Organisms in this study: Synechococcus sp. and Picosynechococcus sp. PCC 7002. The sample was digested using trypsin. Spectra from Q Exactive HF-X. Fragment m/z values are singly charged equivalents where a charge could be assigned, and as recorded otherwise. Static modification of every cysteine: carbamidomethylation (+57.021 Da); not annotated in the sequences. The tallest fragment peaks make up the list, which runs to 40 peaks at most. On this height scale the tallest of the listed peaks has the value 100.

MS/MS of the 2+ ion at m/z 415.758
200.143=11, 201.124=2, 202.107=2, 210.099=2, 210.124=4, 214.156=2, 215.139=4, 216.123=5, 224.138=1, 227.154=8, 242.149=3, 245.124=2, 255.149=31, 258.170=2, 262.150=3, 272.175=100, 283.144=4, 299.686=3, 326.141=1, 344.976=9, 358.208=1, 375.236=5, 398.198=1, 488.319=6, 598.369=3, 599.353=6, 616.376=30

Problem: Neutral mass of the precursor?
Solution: The value is 829.501 Da, the product of (m/z − 1.00728) and 2.

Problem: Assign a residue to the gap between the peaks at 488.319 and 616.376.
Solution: The residue matching the gap of 128.057 is glutamine (Q), residue mass 128.059.

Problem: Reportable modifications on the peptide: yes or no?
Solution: No, there is none to report.

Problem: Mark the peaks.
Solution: {"262.150": "y2", "375.236": "y3", "488.319": "y4", "616.376": "y5", "215.139": "b2", "245.124": "y2-NH3", "358.208": "y3-NH3", "598.369": "y5-H2O", "599.353": "y5-NH3", "299.686": "y5-H2O 2+"}

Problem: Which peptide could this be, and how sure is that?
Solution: TIQILSR
Conf.: 95%
Other contenders: none close

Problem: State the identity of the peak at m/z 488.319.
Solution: Ion y4 is the peak at m/z 488.319: the last 4 residues (ILSR), charge 1+.

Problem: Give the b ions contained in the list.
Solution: b2.

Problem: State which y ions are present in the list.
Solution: y2, y3, y4 and y5.